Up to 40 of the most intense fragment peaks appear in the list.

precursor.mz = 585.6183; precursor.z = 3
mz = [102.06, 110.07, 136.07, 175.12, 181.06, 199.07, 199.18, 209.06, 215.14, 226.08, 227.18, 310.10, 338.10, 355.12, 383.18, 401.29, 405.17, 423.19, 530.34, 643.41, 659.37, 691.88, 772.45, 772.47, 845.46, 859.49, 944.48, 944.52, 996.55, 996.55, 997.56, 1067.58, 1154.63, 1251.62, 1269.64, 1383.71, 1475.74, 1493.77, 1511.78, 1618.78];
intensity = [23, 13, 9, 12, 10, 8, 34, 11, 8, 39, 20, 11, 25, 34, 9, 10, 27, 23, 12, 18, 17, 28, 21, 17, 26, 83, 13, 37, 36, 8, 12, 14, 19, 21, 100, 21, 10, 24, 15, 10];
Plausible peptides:
1. ENELDSAHSEIELLR (confidence 0.99)
Modified residues: none | Intensity explained: 66% | Bond coverage: 12 of 14 | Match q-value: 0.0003 | Neutral mass: 1753.833 Da
Identified fragments: y1 +R (175.12), y3 +LL (401.29), y4 +E (530.34), y5 +I (643.41), y6 +E (772.45), y7 +S (859.49), y8 +H (996.55), y9 +A (1067.58), y10 +S (1154.63), y11 +D (1269.64), y12^2 +L (691.88), y13 +E (1511.78), y11-H2O (1251.62), y13-H2O (1493.77), b2-H2O (226.08), b3-H2O (355.12), a1 (102.06), int(LL-CO) (199.18), int(LL) (227.18), H immonium (110.07), y8 13C (997.56)

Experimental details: Species in the dataset: Pan troglodytes and Pongo pygmaeus. The sample: material: sperm cells. Proteolysis: trypsin. Measured on Orbitrap Fusion.